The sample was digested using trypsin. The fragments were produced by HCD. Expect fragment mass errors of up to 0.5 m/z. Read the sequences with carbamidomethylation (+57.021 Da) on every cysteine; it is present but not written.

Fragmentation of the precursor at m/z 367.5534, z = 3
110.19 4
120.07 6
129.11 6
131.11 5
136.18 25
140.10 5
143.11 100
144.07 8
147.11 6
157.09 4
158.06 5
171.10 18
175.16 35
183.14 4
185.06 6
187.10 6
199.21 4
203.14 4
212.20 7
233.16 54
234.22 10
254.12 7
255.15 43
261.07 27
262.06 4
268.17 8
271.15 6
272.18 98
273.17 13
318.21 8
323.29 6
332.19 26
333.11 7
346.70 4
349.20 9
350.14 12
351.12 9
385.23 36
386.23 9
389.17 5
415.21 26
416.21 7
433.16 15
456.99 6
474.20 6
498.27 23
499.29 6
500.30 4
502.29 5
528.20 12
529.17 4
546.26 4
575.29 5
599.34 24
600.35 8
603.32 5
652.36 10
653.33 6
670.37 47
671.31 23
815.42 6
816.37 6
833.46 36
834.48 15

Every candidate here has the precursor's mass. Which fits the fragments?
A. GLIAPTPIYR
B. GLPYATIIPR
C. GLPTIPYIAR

Answer: B
b and y ions that find a matching peak: 2 for A, 12 for B and 5 for C.

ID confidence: confident, 99%
Peak identities: imm(Y) 136.18 | a(2) 143.11 | y(1)-H2O 157.09 | y(1)-NH3 158.06 | b(2) 171.10 | y(1) 175.16 | y(2)-H2O 254.12 | y(2)-NH3 255.15 | b(3) 268.17 | y(2) 272.18 | b(7)-H2O++ or b(7)-NH3++ 350.14 | y(3) 385.23 | y(3) M+1 386.23 | b(8)++ 415.21 | y(4) 498.27 | y(4) M+1 499.29 | b(5) 502.29 | y(5) 599.34 | y(5) M+1 600.35 | b(6) 603.32 | y(6)-H2O 652.36 | y(6) 670.37 | y(6) M+1 671.31 | y(7)-H2O 815.42 | y(7) 833.46 | y(7) M+1 834.48